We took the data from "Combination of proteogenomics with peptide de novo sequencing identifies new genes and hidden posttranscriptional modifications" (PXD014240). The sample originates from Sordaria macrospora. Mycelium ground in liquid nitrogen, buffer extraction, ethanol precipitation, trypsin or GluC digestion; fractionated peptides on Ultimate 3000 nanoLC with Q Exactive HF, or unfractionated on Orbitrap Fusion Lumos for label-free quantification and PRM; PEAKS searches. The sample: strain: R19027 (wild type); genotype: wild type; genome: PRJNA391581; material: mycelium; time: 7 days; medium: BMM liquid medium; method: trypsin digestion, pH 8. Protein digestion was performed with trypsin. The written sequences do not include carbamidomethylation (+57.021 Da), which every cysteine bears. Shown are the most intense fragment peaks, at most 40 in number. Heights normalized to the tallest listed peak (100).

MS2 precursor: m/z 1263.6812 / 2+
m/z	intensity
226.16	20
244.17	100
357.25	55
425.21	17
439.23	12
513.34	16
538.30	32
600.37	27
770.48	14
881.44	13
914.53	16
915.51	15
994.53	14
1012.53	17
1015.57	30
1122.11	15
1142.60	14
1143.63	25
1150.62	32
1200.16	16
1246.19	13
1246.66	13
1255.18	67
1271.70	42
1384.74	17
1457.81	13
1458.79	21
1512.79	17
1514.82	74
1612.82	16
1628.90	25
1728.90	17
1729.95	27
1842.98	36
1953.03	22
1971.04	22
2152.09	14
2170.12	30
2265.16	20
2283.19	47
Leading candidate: GAVGGTIQNTLGGEKQTGSGLSGVLPK, probability 90%
Modifications: none
Elemental formula: C107H184N32O38
Monoisotopic mass: 2525.3449 Da
Protein: Uncharacterized protein (SMACR_04724, A0A8S8ZL00)
Location: 84-110
Precursor neutral mass: 2525.348 Da
Assigned peaks:
244.17,y2
357.25,y3
513.34,y5
600.37,y6
770.48,y8
914.53,y10
1015.57,y11
1143.63,y12
1457.81,y15
1514.82,y16
1842.98,y19
1971.04,y20
1012.53,b11
1612.82,b17
2170.12,b24
2283.19,b25
226.16,y2-H2O
1953.03,y20-H2O
425.21,b6-H2O
538.30,b7-H2O
881.44,b10-H2O
994.53,b11-H2O
2152.09,b24-H2O
2265.16,b25-H2O
1255.18,p-NH3²⁺